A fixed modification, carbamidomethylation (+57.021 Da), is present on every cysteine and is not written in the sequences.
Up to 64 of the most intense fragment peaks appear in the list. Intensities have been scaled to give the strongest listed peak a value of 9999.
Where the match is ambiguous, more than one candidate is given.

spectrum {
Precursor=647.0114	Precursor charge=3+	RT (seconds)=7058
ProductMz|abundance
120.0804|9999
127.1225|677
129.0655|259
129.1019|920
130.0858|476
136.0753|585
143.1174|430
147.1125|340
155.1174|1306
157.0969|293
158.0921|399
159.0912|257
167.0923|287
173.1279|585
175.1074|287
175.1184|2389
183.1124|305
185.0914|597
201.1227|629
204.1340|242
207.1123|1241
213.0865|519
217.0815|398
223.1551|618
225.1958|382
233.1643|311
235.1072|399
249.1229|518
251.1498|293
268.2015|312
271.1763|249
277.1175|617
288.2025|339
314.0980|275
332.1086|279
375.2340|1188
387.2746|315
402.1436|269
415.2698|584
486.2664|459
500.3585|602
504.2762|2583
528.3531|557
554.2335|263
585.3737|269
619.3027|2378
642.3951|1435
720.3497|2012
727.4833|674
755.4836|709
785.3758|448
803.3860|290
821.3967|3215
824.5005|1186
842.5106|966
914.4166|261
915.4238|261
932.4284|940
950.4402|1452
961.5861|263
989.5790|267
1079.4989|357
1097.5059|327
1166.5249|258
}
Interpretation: [Delta:H(2)C(2)]-KLFIGGLSFETTDESLR
Match probability: 90%
Modified residues: an acetaldehyde adduct on the N-terminus | Monoisotopic mass: 1938.0098 Da | Intensity explained: 84% | Bond coverage: 16 of 16 | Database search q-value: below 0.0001 | Precursor neutral mass: 1938.012 Da | Residues whose order the peaks leave open: none
Interpreted peaks:
ion	m/z
imm(F)	120.0804
a1	127.1225
b1	155.1174
y1-NH3	158.0921
internal LS-CO	173.1279
y1	175.1184
internal LS-H2O	183.1124
internal LS	201.1227
internal SF-CO	207.1123
internal TD	217.0815
internal SF	235.1072
internal FE-CO	249.1229
b2	268.2015
y2-NH3	271.1763
internal FE	277.1175
y2	288.2025
internal DES-H2O	314.0980
internal DES	332.1086
y3	375.2340
a3	387.2746
b3	415.2698
y4-H2O	486.2664
a4	500.3585
y4	504.2762
b4	528.3531
b5	585.3737
y5	619.3027
b6	642.3951
y6	720.3497
a7	727.4833
b7	755.4836
y7-H2O	803.3860
y7	821.3967
b8-H2O	824.5005
b8	842.5106
y8-H2O	932.4284
y8	950.4402
a9	961.5861
b9	989.5790
y9-H2O	1079.4989
y9	1097.5059
y10-H2O	1166.5249

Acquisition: Sample source (organism): Homo sapiens. Experimental condition: strain: OCI-AML5; material: cells. Proteins were digested with trypsin. Acquisition: HCD on Q Exactive HF.